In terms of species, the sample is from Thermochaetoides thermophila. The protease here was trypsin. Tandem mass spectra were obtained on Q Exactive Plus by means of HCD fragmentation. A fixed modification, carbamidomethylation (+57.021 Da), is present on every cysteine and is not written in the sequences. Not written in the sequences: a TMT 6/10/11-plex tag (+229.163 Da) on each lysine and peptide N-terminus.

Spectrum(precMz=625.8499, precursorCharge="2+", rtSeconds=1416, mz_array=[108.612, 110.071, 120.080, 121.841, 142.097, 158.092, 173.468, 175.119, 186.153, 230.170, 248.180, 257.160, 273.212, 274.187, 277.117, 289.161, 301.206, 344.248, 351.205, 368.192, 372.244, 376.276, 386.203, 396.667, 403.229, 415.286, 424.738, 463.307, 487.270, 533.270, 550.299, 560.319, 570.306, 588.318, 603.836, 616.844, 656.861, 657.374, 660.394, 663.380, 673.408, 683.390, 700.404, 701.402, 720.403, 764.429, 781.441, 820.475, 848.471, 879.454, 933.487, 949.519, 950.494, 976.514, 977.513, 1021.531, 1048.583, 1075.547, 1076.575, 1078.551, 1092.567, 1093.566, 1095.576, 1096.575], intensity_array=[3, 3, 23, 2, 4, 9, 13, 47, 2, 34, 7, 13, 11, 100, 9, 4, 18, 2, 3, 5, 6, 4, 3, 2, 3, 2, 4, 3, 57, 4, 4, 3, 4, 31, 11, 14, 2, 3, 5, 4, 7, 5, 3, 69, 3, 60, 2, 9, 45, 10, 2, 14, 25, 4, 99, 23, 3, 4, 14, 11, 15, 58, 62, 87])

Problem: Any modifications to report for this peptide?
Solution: No, none.

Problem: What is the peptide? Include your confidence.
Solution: AADTLFEVR
Confidence: firm

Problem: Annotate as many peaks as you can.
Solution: [(120.080, "imm F"), (158.092, "y1-NH3"), (175.119, "y1"), (230.170, "whole tag"), (257.160, "y2-NH3"), (273.212, "a1"), (274.187, "y2"), (277.117, "int(FE)"), (301.206, "b1"), (344.248, "a2"), (372.244, "b2"), (386.203, "y3-NH3"), (403.229, "y3"), (487.270, "b3"), (533.270, "y4-NH3"), (550.299, "y4"), (560.319, "a4"), (570.306, "b4-H2O"), (588.318, "b4"), (616.844, "parent-H2O++"), (663.380, "y5"), (673.408, "a5"), (683.390, "b5-H2O"), (701.402, "b5"), (764.429, "y6"), (820.475, "a6"), (848.471, "b6"), (879.454, "y7"), (949.519, "a7"), (950.494, "y8"), (977.513, "b7"), (1048.583, "a8"), (1076.575, "b8")]

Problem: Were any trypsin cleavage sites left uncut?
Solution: No missed cleavages.